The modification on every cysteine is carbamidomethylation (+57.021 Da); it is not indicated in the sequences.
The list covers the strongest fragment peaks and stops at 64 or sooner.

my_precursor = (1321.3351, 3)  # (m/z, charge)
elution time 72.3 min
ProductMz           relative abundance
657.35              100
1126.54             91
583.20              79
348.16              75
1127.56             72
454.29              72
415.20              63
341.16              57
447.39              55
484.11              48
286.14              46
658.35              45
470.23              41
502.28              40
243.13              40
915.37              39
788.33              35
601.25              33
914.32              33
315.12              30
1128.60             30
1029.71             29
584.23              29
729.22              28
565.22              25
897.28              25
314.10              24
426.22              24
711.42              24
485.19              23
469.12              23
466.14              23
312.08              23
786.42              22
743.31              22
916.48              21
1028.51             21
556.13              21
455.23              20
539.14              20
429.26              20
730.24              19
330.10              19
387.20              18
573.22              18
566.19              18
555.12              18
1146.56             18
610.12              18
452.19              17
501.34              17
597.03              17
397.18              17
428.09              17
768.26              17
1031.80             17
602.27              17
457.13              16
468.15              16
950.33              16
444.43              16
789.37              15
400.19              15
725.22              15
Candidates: {"TALESVQGEIGAASLDEVMYAWLYTHPAGIMPIVGSGK": "75%", "TALESVQGEIGAASLDEVM(+15.99)YAWLFTHPAGIMPIVGSGK": "15%"}
Neutral mass: 3960.983 Da
Labelled peaks (best match):
b3 286.14
y4-H2O 330.10
y4 348.16
a4 387.20
b4-H2O 397.18
b4 415.20
y5-H2O 429.26
y5 447.39
b5 502.28
b6 601.25
b6 isotope 602.27
y7 657.35
y7 isotope 658.35
b7-H2O 711.42
b7 729.22
b8-H2O 768.26
b8 786.42
y8 788.33
y8 isotope 789.37
b9 915.37
b9 isotope 916.48
b10 1028.51
y12 1126.54
y12 isotope 1127.56
y21^2+ 1146.56

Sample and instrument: Material from Bacillus subtilis subsp. subtilis NCIB 3610 = ATCC 6051 = DSM 10 was analysed. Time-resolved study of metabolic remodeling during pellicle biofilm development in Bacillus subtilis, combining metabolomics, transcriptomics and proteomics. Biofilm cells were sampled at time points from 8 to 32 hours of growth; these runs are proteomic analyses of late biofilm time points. Experimental condition: strain: NCIB 3610; material: pellicle biofilm cells; time: 32 h. Digestion protease: trypsin. The method of fragmentation was HCD. The fragment scans are low resolution (about ±0.5 m/z).